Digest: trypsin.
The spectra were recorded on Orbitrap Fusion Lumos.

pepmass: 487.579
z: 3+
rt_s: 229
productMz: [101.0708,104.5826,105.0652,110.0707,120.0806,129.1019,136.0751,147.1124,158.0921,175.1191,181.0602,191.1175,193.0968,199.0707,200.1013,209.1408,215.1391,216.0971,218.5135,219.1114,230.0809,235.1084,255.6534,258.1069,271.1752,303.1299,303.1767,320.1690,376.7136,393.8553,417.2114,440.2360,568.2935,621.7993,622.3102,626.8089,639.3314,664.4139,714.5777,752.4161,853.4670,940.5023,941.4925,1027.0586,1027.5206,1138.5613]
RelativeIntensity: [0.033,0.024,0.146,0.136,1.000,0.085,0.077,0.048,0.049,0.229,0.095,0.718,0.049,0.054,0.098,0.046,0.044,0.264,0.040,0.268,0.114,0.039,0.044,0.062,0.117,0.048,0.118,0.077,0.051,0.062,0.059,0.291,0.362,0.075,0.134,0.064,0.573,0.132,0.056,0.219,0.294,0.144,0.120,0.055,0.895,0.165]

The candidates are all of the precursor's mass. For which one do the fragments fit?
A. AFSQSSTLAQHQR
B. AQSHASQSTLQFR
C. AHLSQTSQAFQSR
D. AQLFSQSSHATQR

The peptide is AFSQSSTLAQHQR (A). b and y ions with a match: 12 for A, 3 for B, 2 for C and 3 for D.

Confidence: very high
Interpreted peaks:
- 101.0708: Imm-Q
- 110.0707: Imm-H
- 120.0806: Imm-F
- 158.0921: y1-NH3
- 175.1191: y1
- 191.1175: a2
- 200.1013: int. AQ
- 215.1391: int. TL
- 216.0971: int. SQ
- 219.1114: b2
- 235.1084: int. FS
- 303.1299: int. SQS
- 303.1767: y2
- 320.1690: y5++
- 376.7136: y6++
- 440.2360: y3
- 568.2935: y4
- 622.3102: y5-NH3
- 639.3314: y5
- 752.4161: y6
- 853.4670: y7
- 940.5023: y8
- 1027.5206: y9
- 1138.5613: y10-NH3